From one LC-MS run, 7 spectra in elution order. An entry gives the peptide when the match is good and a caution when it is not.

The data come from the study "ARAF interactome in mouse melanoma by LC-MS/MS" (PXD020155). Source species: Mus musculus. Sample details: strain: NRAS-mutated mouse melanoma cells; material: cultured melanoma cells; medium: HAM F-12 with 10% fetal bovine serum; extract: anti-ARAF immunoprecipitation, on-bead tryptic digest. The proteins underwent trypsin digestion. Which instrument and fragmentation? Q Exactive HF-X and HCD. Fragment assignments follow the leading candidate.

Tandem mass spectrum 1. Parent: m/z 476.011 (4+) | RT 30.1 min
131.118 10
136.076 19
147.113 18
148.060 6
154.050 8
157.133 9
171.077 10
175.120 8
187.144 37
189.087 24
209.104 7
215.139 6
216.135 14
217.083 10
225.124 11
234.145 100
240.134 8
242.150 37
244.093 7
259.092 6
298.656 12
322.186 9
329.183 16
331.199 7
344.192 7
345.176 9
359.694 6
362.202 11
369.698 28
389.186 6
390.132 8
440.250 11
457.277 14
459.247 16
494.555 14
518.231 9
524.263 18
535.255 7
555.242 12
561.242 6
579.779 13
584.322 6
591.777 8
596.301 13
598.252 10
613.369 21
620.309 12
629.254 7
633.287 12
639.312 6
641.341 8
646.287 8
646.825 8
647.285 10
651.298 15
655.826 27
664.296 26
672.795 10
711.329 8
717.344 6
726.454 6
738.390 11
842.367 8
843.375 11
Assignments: 147.11 y1, 187.14 a2, 215.14 b2, 216.14 y2-H2O, 234.15 y2, 331.20 y3, 524.26 y10++, 579.78 y11-NH3++, 613.37 b5, 726.45 b6
Candidate: TIRLELQGSNSRSQPSK (prob. 0.99)
Molecular formula: C78H137N27O28
Cleavages seen: 7 of 16
Source protein: Nucleolin (Ncl, P09405)
Location: 553-569
Protein's organism: Mus musculus

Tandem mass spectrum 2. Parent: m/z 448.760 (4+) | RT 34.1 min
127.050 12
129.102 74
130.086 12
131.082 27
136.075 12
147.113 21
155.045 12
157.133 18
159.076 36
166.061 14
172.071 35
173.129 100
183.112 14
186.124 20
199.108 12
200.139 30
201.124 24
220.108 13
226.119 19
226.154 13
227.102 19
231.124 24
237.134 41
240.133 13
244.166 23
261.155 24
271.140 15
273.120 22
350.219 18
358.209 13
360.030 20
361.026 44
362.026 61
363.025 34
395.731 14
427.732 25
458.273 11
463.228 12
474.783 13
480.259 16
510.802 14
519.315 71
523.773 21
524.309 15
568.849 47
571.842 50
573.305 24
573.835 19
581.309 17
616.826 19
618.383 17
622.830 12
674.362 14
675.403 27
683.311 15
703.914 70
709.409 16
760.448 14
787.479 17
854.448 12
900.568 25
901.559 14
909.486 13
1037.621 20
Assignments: 129.10 y1-H2O, 130.09 y1-NH3, 131.08 y2++, 147.11 y1, 159.08 b2, 261.16 y2, 271.14 int. GNV, 273.12 b3, 350.22 int. VHI, 510.80 y8-NH3++, 519.32 y8++, 568.85 y9++, 618.38 y10++, 675.40 y11++, 703.91 y12++, 787.48 y6, 900.57 y7, 1037.62 y8
Candidate: TGNLGNVVHIERLKNK (prob. 0.99)
Molecular formula: C77H134N26O23
Cleavages seen: 11 of 15
Source protein: Ribosomal protein eL22-like 1 (Rpl22l1, Q9D7S7)
Location: 48-63
Protein's organism: Mus musculus

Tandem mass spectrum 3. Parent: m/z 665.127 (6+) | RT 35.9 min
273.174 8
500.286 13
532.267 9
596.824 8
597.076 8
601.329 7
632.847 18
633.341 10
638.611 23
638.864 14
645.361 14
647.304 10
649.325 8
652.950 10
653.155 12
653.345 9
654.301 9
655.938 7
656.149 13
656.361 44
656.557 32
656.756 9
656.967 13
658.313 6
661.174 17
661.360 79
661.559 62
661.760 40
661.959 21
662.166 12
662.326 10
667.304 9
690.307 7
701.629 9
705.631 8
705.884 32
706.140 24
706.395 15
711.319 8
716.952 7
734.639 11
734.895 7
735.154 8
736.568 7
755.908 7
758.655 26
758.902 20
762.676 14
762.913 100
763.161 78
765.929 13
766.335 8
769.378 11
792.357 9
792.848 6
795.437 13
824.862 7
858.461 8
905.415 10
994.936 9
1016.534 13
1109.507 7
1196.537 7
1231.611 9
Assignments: 667.30 y12++, 792.36 y14++, 905.42 y8, 994.94 y18++, 1109.51 y10, 1196.54 y11
Candidate: GSQTYHQGGQFEQHFQHGGYQYSHSGFGQGRHYTS (prob. 0.60) / none of these (prob. 0.40)

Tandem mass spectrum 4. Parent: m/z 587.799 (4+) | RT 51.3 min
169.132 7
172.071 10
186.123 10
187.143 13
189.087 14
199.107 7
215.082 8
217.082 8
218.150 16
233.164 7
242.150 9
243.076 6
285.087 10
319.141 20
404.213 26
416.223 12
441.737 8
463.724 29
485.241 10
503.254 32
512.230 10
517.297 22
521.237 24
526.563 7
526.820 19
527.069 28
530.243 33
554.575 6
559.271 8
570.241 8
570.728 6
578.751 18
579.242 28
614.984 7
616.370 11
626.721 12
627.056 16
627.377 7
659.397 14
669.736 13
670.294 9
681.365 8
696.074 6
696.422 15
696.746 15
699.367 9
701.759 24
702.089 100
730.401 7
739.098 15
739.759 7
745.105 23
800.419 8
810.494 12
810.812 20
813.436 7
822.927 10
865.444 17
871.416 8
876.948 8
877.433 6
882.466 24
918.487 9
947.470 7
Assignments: 172.07 b2, 218.15 y2, 319.14 b3, 404.21 y4, 517.30 y5, 616.37 y6, 730.40 y7, 918.49 y9
Candidate: NGFIQSLKDDPSQSTNVLGEAK (prob. 0.90)
Molecular formula: C100H162N28O37
Cleavages seen: 8 of 21
Source protein: Immunoglobulin G-binding protein A (spa, P38507)
Location: 123-144
Protein's organism: Staphylococcus aureus

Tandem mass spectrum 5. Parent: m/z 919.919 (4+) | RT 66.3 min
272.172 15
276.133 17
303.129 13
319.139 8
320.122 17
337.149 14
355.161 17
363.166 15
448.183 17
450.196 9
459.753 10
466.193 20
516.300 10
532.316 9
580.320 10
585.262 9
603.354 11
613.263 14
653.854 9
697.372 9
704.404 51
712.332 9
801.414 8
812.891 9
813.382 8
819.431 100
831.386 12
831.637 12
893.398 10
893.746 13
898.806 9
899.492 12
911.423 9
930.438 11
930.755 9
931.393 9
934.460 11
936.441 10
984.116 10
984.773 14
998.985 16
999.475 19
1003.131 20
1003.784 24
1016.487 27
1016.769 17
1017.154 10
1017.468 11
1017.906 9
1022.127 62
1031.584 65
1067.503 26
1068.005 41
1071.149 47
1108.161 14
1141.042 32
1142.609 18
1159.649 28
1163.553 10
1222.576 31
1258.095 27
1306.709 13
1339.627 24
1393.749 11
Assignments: 276.13 int. QF, 303.13 int. SSQ, 319.14 int. FGGG, 320.12 b3-H2O, 363.17 int. SQF, 448.18 b4-H2O, 450.20 int. SSQF, 459.75 y8++, 466.19 b4, 516.30 y9++, 532.32 y4, 580.32 y10++, 585.26 a5, 603.35 y5, 613.26 b5, 653.85 y11++, 697.37 y12++, 704.40 y6, 801.41 y7-H2O, 819.43 y7, 934.46 y16++, 984.12 y25+++, 998.99 y17++, 1003.13 y26+++, 1022.13 y27+++, 1031.58 y9, 1067.50 y18++, 1068.01 y18++ isotope, 1071.15 y28+++, 1141.04 y19++, 1142.61 y10-NH3, 1159.65 y10, 1222.58 y20++, 1258.10 y21++, 1306.71 y11, 1339.63 y22++, 1393.75 y12
Candidate: YSSQFGGGSQYAYFHEEDETSFQLVDTARTQK (prob. 0.99)
Molecular formula: C162H230N42O57
Cleavages seen: 20 of 31
Source protein: Eukaryotic translation initiation factor 3 subunit D (Eif3d, O70194)
Location: 59-90
Protein's organism: Mus musculus

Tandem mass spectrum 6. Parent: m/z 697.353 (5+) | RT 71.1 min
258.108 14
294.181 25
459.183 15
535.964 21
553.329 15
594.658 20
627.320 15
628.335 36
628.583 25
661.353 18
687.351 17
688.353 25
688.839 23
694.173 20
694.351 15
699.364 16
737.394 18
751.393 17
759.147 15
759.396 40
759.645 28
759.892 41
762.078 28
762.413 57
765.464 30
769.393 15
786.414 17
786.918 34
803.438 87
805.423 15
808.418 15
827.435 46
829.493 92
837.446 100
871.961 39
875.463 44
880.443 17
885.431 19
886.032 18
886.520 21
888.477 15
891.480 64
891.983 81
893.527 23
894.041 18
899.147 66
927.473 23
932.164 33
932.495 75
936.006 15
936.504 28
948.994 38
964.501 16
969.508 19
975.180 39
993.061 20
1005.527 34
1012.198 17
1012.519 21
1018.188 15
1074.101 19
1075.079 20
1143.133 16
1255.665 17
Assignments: 294.18 y2, 459.18 int. ESNQ, 535.96 y12+++, 627.32 y4, 762.08 y17+++, 762.41 y17+++ isotope, 803.44 y12++, 837.45 y19+++, 871.96 y13++, 875.46 y20+++, 899.15 y21+++, 932.16 y22+++, 932.50 y22+++ isotope, 936.01 y14++, 936.50 y14++ isotope, 975.18 y23+++, 1074.10 y16++, 1255.67 y19++
Candidate: TESNQEVANPEHYIKHPLQNRWALWFFK (prob. 0.90)
Molecular formula: C162H232N44O43
Cleavages seen: 12 of 27
Source protein: Eukaryotic translation initiation factor 4E (Eif4e, P63073)
Location: 22-49
Protein's organism: Mus musculus

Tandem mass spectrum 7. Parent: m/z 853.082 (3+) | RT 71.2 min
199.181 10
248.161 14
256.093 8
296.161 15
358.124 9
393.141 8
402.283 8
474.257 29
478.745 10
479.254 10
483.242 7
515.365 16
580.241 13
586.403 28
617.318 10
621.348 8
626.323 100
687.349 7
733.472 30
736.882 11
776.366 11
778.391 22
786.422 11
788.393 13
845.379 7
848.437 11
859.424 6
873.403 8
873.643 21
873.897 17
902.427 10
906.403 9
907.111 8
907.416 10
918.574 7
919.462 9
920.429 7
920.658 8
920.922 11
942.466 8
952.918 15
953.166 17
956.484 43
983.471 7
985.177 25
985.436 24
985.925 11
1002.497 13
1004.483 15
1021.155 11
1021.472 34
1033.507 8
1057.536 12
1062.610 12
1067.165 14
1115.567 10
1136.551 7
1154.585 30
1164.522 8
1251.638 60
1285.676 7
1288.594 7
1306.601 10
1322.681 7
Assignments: 248.16 y2, 256.09 b3-H2O, 296.16 int. PPT, 474.26 y4, 478.75 y8++, 580.24 int. PATYM[Oxidation], 617.32 y11-H2O++, 626.32 y11++, 788.39 y6, 859.42 y7, 956.48 y8, 1057.54 y9, 1154.59 y10, 1251.64 y11, 1288.59 b13-H2O, 1306.60 b13, 1322.68 y12
Candidate: GSEPATYM[Oxidation]PVSVAPPTPAWQPETK (prob. 0.90)
Molecular formula: C115H173N27O37S
Cleavages seen: 9 of 23
Source protein: La-related protein 1 (Larp1, Q6ZQ58)
Location: 263-286
Protein's organism: Mus musculus